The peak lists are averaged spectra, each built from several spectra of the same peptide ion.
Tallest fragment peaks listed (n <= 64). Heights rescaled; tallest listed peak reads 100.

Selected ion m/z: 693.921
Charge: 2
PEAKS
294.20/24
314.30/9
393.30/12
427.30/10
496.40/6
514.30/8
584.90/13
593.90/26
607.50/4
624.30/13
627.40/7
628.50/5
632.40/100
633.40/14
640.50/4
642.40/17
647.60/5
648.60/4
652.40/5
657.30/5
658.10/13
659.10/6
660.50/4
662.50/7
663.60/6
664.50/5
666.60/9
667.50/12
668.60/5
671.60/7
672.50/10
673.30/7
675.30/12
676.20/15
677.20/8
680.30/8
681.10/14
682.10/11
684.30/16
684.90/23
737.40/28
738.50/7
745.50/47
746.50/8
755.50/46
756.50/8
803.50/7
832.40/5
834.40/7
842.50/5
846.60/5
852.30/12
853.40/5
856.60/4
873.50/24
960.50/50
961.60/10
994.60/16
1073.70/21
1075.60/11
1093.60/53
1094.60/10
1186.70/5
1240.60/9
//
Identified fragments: [(294.20, "y2"), (393.30, "y3"), (632.40, "y6"), (745.50, "y7"), (873.50, "y8"), (960.50, "y9"), (1073.70, "y10"), (1186.70, "y11"), (593.90, "y11++"), (314.30, "b3"), (427.30, "b4"), (514.30, "b5"), (642.40, "b6"), (755.50, "b7"), (994.60, "b10"), (1093.60, "b11"), (1240.60, "b12"), (856.60, "y8-NH3"), (584.90, "y11-H2O++"), (496.40, "b5-H2O"), (624.30, "b6-H2O"), (737.40, "b7-H2O"), (1075.60, "b11-H2O"), (684.90, "precursor-H2O++"), (633.40, "y6 isotope"), (746.50, "y7 isotope"), (756.50, "b7 isotope"), (961.60, "y9 isotope"), (1094.60, "b11 isotope")]
Potential peptides: {"SIILSQLPAAVFK": 0.99}
Modifications: none; Molecular formula: C66H111N15O17; Matched intensity: 70%; Backbone bonds with an ion: 9 of 12; Protein match: MICOS complex subunit mic60 (mic60, O59725); Residues the ladder does not order: S1-I2, P8-A10

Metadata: The origin of the sample is Schizosaccharomyces pombe. Fragmentation type: CID. MS2 resolution: low (0.5 m/z tolerance).